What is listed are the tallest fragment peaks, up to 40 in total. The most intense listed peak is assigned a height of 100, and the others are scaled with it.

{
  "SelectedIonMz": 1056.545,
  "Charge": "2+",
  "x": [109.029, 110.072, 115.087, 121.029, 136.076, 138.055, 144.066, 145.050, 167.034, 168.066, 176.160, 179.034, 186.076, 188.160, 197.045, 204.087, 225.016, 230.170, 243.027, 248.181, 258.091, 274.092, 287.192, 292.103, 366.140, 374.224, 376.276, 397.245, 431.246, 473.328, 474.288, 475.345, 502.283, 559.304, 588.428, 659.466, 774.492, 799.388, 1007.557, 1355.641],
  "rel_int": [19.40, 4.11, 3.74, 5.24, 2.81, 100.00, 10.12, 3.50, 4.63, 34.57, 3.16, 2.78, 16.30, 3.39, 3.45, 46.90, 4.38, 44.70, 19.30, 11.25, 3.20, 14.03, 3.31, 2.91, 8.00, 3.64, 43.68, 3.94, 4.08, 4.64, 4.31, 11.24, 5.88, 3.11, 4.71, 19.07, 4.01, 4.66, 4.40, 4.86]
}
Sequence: [+229.1629]-GSGAGGGGS[+79.9663]AEQLDALVK[+229.1629]
Match probability: 99%
Elemental formula: C80[13C]8H149N22[15N]2O33P
Calculated monoisotopic mass: 2111.0666 Da
Intensity explained: 33%
Cleavages seen: 10 of 17
Source protein: Glutaredoxin-related protein 5, mitochondrial (GLRX5, Q86SX6)
Species: Homo sapiens
Measured neutral mass: 2111.075 Da
Order taken from the database: G6-L13
Marked peaks: cleaved tag at 230.170 | b1 at 287.192 | b2 at 374.224 | y1 at 376.276 | b3 at 431.246 | a4 at 474.288 | y2 at 475.345 | b4 at 502.283 | b5 at 559.304 | y3 at 588.428 | y4 at 659.466 | y5 at 774.492 | b9-H3PO4 at 799.388 | p-H3PO4 2+ at 1007.557 | b14-H3PO4 at 1355.641

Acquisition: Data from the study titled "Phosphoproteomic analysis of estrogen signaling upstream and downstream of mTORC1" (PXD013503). Organism(s): Homo sapiens. Sample details: strain: MCF-7; material: cells; mixed conditions: estrogen; estrogen plus rapamycin. Spectra were acquired on Q Exactive.